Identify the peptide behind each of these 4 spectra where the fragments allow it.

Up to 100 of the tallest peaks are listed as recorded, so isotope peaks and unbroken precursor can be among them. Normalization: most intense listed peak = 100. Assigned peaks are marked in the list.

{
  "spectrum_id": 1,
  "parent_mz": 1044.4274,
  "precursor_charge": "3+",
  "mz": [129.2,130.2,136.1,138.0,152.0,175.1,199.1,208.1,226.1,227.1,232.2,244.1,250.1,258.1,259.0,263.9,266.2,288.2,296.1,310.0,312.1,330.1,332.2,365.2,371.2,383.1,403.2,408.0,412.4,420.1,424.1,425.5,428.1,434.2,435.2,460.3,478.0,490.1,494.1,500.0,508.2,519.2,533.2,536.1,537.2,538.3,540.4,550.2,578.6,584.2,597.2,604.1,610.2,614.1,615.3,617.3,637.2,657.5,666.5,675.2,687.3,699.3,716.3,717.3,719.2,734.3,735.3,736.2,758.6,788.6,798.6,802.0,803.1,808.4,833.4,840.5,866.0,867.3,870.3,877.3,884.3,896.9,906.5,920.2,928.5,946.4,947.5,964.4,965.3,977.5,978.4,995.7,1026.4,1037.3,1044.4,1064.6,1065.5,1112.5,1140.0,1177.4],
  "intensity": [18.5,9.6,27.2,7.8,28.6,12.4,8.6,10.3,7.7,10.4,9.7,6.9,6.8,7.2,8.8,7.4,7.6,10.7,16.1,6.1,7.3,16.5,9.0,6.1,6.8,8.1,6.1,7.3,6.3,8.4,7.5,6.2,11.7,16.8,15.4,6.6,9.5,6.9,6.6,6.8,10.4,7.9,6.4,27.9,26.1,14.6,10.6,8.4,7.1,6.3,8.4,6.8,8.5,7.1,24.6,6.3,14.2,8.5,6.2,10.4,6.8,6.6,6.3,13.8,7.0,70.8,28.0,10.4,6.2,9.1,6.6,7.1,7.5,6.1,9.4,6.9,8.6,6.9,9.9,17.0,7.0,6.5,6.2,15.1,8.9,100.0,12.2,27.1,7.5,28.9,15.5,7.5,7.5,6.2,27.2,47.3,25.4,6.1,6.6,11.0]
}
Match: not identified

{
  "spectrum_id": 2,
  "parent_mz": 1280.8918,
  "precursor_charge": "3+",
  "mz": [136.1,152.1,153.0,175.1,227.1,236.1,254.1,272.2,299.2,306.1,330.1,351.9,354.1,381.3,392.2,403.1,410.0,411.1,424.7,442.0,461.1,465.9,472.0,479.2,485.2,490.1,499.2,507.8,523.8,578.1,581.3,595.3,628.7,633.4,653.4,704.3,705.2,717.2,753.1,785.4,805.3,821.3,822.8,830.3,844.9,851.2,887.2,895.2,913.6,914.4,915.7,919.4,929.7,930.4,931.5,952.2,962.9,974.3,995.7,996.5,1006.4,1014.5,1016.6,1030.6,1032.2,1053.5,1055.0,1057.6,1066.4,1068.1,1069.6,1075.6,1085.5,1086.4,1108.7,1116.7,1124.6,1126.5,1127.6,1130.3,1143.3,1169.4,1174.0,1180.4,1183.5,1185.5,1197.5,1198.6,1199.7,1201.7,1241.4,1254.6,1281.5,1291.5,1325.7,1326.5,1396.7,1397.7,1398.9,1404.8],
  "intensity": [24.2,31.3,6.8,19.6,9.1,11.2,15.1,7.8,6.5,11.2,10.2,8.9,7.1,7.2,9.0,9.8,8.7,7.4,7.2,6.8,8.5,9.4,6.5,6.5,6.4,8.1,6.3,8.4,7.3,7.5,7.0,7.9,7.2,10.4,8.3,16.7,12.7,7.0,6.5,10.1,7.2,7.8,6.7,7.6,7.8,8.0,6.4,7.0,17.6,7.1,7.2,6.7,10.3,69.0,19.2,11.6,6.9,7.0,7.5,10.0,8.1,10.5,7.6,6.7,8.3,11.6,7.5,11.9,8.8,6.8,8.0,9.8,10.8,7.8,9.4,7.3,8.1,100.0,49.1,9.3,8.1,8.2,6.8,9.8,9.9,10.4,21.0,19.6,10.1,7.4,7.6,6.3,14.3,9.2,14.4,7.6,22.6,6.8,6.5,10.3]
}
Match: no confident match

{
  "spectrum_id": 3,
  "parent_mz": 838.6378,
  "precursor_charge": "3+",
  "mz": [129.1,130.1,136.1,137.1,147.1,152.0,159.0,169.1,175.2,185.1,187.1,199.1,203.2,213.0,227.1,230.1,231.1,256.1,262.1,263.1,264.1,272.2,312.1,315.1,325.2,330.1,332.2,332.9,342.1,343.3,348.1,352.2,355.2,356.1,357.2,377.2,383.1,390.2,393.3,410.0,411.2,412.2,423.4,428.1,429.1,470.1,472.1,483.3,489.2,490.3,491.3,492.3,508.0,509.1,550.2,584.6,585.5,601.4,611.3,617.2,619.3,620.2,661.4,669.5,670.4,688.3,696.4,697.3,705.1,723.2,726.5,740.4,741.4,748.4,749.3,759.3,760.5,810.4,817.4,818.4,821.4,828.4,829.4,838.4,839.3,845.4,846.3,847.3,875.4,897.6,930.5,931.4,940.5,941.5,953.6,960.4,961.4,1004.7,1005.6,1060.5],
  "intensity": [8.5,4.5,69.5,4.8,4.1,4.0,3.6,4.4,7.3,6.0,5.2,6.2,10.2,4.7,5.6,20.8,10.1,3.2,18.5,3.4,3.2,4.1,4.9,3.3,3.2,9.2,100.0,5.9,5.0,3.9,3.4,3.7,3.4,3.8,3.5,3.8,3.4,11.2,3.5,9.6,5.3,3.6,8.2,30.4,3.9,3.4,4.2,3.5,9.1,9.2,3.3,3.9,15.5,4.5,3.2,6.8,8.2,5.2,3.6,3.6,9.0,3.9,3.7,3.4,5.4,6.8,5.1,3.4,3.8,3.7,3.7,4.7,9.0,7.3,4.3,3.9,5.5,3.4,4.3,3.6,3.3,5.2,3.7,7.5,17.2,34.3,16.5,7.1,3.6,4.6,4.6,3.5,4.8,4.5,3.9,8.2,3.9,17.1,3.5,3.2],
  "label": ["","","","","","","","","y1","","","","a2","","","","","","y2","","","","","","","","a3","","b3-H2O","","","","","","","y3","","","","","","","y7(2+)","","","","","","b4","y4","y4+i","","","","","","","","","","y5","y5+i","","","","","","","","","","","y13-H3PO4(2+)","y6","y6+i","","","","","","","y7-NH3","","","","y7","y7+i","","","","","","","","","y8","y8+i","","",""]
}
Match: TEEESETES[+79.9663]EGS[+79.9663]VDPEELDSR
Reliability: medium, 70%
Other candidates: TEEESET[+79.9663]ESEGS[+79.9663]VDPEELDSR, very low, 15%; TEEES[+79.9663]ETESEGS[+79.9663]VDPEELDSR, very low, 5%
Organism: Mus musculus

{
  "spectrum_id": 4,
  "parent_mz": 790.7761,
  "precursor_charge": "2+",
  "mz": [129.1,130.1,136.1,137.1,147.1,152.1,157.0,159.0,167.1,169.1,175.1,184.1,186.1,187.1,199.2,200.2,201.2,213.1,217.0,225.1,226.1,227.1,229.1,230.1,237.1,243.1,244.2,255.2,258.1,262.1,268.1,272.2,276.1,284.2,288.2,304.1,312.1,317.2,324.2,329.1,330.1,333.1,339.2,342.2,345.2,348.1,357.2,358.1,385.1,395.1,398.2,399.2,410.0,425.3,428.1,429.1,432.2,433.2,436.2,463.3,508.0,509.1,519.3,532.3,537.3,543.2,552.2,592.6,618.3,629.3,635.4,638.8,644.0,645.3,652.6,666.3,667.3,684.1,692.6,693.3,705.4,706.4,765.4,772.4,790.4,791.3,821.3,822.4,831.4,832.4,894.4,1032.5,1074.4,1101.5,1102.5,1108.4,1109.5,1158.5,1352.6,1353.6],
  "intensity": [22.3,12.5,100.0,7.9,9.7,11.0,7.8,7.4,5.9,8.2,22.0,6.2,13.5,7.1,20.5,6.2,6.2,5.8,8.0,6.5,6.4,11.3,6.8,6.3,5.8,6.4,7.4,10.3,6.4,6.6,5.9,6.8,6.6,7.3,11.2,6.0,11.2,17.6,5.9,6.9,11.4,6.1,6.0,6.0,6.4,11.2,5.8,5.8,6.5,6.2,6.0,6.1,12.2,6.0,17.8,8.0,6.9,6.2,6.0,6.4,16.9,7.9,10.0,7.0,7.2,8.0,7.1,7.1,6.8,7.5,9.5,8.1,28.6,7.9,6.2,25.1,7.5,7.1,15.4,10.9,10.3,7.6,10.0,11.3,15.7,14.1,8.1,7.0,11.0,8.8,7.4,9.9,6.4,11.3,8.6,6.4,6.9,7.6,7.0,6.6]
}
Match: unidentified

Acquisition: Species sampled: Mus musculus. Data were collected on Orbitrap Fusion Lumos. Expect fragment mass errors of up to 0.5 m/z.